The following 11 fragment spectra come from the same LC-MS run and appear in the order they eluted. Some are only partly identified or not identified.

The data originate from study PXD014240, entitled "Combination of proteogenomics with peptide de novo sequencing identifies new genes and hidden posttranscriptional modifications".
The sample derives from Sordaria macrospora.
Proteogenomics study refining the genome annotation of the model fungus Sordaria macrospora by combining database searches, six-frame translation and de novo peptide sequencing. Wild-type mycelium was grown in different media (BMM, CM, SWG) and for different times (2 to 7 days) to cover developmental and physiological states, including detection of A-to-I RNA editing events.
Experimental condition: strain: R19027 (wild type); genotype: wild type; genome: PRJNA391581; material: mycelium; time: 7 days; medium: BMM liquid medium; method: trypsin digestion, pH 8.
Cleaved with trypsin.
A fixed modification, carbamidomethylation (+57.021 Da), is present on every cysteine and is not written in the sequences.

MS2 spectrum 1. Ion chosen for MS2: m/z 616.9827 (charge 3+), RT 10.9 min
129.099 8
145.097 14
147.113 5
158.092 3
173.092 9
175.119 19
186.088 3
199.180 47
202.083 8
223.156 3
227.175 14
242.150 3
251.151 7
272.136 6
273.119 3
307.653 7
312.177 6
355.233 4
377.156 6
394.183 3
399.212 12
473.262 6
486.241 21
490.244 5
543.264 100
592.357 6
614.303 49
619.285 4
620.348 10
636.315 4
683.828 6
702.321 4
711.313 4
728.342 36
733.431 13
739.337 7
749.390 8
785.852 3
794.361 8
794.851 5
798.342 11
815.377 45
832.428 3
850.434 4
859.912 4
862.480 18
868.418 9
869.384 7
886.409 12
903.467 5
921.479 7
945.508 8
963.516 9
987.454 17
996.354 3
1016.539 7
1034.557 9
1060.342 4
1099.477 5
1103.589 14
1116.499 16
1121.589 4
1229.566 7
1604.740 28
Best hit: unassigned

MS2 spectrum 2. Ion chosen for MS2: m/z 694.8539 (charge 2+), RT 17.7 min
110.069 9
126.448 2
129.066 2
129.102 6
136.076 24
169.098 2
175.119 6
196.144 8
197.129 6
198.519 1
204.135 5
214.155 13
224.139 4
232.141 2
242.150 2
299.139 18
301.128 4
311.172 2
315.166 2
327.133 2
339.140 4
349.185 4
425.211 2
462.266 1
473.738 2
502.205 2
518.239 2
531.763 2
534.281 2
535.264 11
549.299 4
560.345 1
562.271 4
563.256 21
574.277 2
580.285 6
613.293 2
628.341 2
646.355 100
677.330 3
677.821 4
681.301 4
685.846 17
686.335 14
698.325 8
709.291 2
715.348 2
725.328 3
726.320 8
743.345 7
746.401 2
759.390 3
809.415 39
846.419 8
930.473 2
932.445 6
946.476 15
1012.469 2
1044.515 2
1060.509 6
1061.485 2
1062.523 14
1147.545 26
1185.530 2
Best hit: unassigned

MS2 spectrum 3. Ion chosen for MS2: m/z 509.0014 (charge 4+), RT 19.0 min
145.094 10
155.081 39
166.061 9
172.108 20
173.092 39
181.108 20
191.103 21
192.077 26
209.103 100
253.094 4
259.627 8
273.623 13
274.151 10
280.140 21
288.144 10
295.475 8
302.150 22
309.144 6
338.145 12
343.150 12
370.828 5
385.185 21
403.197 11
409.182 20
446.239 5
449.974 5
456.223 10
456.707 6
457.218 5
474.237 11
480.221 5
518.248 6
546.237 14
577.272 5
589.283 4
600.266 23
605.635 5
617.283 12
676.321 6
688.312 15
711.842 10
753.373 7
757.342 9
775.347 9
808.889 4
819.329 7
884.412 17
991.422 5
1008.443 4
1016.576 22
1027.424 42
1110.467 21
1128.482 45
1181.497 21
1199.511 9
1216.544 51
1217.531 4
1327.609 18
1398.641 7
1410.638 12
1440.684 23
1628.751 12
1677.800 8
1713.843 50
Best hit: unknown

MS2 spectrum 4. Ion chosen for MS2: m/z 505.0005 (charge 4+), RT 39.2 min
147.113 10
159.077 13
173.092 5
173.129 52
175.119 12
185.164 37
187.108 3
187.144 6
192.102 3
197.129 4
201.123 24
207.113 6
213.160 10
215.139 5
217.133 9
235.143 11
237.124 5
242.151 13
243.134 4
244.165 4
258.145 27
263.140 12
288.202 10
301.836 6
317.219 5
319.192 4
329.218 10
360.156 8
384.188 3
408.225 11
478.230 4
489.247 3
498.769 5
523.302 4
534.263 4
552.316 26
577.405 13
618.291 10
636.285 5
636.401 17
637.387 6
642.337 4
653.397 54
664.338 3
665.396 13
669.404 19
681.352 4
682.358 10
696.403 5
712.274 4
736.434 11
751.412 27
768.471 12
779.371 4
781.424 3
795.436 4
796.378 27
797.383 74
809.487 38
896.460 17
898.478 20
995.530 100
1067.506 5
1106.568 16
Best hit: not identified

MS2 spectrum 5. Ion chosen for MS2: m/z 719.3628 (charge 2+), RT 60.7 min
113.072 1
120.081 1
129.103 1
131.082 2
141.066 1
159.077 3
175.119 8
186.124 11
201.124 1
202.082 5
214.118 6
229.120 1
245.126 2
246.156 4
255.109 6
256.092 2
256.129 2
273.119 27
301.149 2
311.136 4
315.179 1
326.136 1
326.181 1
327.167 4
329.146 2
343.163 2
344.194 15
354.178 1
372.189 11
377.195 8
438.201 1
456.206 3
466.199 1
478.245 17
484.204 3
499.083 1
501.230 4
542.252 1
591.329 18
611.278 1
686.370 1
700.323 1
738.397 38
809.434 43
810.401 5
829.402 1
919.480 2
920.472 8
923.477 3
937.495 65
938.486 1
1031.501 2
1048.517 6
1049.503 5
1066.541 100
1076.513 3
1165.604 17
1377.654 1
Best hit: none found

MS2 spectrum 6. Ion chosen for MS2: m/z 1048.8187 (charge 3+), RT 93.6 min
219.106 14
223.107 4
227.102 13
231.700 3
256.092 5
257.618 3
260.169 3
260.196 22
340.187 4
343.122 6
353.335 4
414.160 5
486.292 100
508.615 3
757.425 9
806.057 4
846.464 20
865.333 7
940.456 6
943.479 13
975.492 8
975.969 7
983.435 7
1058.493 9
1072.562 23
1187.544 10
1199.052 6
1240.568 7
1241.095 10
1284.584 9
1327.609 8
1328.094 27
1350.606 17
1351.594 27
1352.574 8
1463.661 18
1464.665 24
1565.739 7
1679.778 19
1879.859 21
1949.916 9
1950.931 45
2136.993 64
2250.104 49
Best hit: no peptide assigned

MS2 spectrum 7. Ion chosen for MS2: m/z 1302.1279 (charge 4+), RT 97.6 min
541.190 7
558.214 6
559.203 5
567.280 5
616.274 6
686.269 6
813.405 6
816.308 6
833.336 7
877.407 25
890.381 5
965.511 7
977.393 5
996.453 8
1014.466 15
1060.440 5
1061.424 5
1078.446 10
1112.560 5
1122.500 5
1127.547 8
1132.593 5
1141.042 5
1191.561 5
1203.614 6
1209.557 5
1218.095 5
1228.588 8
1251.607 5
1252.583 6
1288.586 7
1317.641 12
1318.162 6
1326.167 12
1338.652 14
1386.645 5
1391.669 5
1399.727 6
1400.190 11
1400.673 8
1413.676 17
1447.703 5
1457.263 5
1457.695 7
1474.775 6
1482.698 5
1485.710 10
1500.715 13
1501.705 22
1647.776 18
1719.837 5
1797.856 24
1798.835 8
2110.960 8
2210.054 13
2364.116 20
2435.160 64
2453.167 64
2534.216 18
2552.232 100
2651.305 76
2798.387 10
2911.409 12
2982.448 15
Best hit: none found

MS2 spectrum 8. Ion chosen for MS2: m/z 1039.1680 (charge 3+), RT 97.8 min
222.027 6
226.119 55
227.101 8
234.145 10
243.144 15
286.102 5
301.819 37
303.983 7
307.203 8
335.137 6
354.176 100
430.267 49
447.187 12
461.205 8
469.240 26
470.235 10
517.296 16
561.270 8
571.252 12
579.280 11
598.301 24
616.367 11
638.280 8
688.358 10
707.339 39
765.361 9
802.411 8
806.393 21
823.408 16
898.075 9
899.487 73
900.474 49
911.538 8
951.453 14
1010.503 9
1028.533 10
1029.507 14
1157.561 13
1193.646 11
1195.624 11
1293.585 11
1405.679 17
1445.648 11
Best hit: none found

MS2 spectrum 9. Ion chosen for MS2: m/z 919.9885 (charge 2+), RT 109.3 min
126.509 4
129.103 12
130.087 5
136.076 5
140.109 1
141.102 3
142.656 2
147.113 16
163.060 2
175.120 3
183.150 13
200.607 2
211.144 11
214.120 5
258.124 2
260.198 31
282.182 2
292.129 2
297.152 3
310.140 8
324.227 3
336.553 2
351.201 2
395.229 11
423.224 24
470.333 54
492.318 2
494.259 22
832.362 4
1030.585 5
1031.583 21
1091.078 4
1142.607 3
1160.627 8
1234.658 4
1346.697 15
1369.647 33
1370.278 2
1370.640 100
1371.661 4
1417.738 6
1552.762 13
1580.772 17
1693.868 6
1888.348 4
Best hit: unassigned

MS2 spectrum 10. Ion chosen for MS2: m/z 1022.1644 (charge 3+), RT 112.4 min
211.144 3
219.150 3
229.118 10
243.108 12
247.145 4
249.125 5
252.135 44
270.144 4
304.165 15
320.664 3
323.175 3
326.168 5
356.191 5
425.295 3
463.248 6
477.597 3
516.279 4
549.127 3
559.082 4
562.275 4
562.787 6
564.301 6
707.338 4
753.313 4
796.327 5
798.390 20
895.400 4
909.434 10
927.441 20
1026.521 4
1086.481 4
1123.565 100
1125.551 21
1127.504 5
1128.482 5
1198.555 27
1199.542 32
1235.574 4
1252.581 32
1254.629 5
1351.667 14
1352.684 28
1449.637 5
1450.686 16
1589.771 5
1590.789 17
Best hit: unknown

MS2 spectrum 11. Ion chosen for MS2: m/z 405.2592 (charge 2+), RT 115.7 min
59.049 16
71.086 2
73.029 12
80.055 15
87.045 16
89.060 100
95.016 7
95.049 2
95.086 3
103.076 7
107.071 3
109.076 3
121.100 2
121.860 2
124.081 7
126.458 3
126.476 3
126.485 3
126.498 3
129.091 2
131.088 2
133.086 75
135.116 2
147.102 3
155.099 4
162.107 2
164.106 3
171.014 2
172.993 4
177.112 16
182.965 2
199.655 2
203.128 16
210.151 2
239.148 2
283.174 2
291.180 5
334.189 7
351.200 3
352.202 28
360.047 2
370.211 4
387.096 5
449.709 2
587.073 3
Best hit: unassigned